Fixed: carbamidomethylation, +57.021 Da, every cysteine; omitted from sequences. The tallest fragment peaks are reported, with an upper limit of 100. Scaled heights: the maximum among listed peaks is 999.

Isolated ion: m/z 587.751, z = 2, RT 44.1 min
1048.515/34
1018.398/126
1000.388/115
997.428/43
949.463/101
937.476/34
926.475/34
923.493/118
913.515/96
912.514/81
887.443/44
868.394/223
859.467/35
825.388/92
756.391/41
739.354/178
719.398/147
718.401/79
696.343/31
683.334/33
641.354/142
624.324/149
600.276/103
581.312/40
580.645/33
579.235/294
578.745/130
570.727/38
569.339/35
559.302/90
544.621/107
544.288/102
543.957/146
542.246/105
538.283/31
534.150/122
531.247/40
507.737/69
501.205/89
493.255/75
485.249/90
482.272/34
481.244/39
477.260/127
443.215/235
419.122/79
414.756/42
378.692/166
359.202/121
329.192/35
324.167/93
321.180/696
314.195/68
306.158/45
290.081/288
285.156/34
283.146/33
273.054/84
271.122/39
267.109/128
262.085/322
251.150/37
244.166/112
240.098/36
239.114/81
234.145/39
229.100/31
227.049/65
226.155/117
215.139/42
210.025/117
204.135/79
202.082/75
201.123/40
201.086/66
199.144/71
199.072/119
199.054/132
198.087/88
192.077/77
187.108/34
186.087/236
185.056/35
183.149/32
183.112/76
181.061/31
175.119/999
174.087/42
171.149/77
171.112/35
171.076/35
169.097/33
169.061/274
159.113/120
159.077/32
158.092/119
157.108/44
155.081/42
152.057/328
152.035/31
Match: CEEDFYRR (confident)
Modifications: only the fixed ones
Elemental formula: C49H71N15O17S
Monoisotopic mass: 1173.4873 Da
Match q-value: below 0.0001
Protein's organism: Ruegeria pomeroyi
Order not shown by the fragments: F5-R7
Interpreted peaks: {"175.119": "y1", "641.354": "y4", "321.180": "y4(2+)", "378.692": "y5(2+)", "443.215": "y6(2+)", "507.737": "y7(2+)", "290.081": "b2", "419.122": "b3", "534.150": "b4", "1000.388": "b7", "157.108": "y1-18", "158.092": "y1-17", "314.195": "y2-17", "477.260": "y3-17", "624.324": "y4-17", "739.354": "y5-17", "868.394": "y6-17", "997.428": "y7-17", "262.085": "a2", "578.745": "p-18(2+)", "579.235": "p-17(2+)"}

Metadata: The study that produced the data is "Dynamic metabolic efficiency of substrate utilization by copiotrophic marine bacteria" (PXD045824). Species in the dataset: Alteromonas macleodii and Ruegeria pomeroyi DSS-3. The sample: strain: DSS-3; material: cells; medium: glucose + acetate. Digestion: trypsin. Instrument | Orbitrap Fusion.